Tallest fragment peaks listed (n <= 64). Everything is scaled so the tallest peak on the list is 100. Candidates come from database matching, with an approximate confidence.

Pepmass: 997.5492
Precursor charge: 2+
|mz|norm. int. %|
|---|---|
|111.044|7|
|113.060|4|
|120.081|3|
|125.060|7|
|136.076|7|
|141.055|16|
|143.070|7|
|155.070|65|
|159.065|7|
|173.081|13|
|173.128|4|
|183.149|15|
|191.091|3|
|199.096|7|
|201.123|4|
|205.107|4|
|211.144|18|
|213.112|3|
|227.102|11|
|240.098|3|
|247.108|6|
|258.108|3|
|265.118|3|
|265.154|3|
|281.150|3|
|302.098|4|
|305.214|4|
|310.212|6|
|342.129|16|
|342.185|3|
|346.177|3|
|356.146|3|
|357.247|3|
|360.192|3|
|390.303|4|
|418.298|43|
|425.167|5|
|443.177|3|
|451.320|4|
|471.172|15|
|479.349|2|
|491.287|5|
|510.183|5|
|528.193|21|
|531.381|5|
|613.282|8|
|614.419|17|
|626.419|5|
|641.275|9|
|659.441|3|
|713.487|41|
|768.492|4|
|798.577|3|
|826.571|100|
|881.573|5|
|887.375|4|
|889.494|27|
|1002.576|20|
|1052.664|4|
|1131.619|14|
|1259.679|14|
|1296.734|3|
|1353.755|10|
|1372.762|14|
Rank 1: (+304.21)-ILQDDIEQLMPIVY, probability 99%
Bond coverage: 10 of 13
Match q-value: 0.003
Organism: Python bivittatus
Measured neutral mass: 1993.084 Da
Termini: one end was not made by the enzyme
Residues the ladder does not order: P11-I12, V13-Y14
Marked peaks: 136.076: imm Y; 281.150: y2; 305.214: tag ion; 310.212: PIV internal; 342.185: LMP internal; 390.303: a1; 418.298: b1; 491.287: y4; 531.381: b2; 659.441: b3; 889.494: b5; 1002.576: b6; 1131.619: b7; 1259.679: b8; 1372.762: b9

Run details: The sample originates from Python bivittatus. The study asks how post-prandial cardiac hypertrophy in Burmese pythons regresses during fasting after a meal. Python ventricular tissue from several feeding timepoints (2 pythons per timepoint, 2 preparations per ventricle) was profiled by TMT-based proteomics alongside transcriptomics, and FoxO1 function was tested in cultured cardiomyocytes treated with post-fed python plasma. Sample details: material: heart ventricle tissue; mixed: pooled feeding timepoints (TMT multiplex). Protease used: trypsin. The data come from Q Exactive HF-X. Fragments with a clear isotope pattern were recalculated as singly charged ions.